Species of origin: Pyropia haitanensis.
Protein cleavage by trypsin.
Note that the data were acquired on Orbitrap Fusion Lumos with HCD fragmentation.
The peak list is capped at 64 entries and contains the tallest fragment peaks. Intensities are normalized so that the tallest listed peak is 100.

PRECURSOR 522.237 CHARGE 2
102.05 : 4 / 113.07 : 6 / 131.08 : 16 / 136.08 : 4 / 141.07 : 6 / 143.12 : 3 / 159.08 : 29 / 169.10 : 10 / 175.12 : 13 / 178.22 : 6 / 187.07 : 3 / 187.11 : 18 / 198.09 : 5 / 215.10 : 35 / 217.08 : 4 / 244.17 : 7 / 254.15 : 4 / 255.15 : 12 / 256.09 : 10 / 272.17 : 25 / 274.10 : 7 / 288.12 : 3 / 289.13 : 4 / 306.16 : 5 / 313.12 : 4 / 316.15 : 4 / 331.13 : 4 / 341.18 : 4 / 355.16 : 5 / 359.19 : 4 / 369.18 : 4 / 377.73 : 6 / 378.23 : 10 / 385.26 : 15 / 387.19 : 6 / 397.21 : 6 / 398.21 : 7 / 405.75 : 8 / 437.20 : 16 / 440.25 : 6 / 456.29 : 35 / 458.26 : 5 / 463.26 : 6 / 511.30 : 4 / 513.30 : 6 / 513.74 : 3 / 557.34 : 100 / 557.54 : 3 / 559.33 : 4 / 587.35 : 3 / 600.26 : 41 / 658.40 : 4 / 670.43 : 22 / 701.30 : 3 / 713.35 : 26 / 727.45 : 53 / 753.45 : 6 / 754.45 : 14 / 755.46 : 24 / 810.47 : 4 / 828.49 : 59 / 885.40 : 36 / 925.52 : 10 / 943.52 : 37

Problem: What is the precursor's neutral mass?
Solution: Evaluating 2 × (m/z − 1.00728) gives 1042.459 Da.

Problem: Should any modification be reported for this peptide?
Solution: No, there is none to report.

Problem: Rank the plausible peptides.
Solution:
#1 GTGDLYMMR - 99%

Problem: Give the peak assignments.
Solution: 175.12 -> y1 +R | 306.16 -> y2 +M | 437.20 -> y3 +M | 600.26 -> y4 +Y | 713.35 -> y5 +L | 885.40 -> y7 +GD | 159.08 -> b2 +GT | 331.13 -> b4 +GD | 141.07 -> b2-H2O | 198.09 -> b3-H2O | 313.12 -> b4-H2O | 131.08 -> a2 | 256.09 -> internal-TGD-H2O | 274.10 -> internal-TGD | 387.19 -> internal-TGDL | 136.08 -> imm. Y
Apparently also in the isolation window: VDTGLTALPR (2+, m/z 521.80): 215.10 -> b2 | 316.15 -> b3 | 385.26 -> y3 | 456.29 -> y4 | 557.34 -> y5 | 670.43 -> y6 | 727.45 -> y7 | 828.49 -> y8 | 943.52 -> y9